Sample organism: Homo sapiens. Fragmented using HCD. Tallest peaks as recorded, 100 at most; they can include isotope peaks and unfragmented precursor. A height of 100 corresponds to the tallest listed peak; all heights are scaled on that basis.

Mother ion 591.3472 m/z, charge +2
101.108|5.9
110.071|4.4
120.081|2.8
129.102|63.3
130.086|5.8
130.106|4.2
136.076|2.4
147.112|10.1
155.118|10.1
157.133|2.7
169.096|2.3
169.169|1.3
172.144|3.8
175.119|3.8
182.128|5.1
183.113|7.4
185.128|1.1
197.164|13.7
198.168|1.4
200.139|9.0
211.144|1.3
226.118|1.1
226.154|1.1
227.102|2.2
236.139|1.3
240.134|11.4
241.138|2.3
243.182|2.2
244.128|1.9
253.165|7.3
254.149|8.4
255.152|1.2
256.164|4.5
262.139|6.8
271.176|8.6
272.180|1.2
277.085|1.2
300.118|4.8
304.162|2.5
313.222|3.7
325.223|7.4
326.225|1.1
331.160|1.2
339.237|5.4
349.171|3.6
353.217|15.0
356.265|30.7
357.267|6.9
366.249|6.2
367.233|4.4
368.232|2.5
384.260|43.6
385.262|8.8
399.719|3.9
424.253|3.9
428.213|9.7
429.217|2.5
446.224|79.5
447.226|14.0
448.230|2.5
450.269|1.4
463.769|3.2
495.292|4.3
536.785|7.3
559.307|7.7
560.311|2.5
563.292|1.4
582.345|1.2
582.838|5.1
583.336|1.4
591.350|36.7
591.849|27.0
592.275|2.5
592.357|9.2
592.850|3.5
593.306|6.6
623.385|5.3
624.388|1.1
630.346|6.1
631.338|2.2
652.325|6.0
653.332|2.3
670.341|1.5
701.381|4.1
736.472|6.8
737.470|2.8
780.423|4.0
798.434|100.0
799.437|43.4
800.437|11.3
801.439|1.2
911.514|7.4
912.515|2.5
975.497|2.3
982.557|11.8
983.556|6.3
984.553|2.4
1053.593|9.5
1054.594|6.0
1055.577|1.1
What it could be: {"KAAIPAALPSDK": "99%"}
Modifications: none | Elemental formula: C53H92N14O16 | Precursor mass error: -1.5 ppm | Share of listed intensity explained: 85% | Bonds covered: 11 of 11 | Species: Homo sapiens | Measured neutral mass: 1180.680 Da
Annotated peaks:
a1: 101.11
y1-18: 129.10
y1-17: 130.09
y1-18 13C: 130.11
y1: 147.11
int AI-28: 157.13
int PA: 169.10
a2: 172.14
b2-18: 182.13
b2-17: 183.11
int AI: 185.13
b2: 200.14
int IP: 211.14
int PAA: 240.13
int PAA 13C: 241.14
a3: 243.18
y2-18: 244.13
b3-18: 253.17
b3-17: 254.15
b3-17 13C: 255.15
int AAI: 256.16
y2: 262.14
b3: 271.18
b3 13C: 272.18
int PSD: 300.12
y3-18: 331.16
y3: 349.17
int AAIP: 353.22
a4: 356.27
a4 13C: 357.27
b4-18: 366.25
b4-17: 367.23
b4: 384.26
b4 13C: 385.26
y8(2+): 399.72
y4-18: 428.21
y4-18 13C: 429.22
y4: 446.22
y4 13C: 447.23
y4 13C2: 448.23
int PAALP: 450.27
y5: 559.31
y5 13C: 560.31
p-18(2+): 582.35
p-17(2+): 582.84
p-17(2+) 13C: 583.34
p(2+): 591.35
p(2+) 13C: 591.85
b7: 623.39
b7 13C: 624.39
y6: 630.35
y7: 701.38
b8: 736.47
b8 13C: 737.47
y8-18: 780.42
y8: 798.43
y8 13C: 799.44
y8 13C2: 800.44
y8 13C3: 801.44
y9: 911.51
y9 13C: 912.52
y10: 982.56
y10 13C: 983.56
y10 13C2: 984.55
y11: 1053.59
y11 13C: 1054.59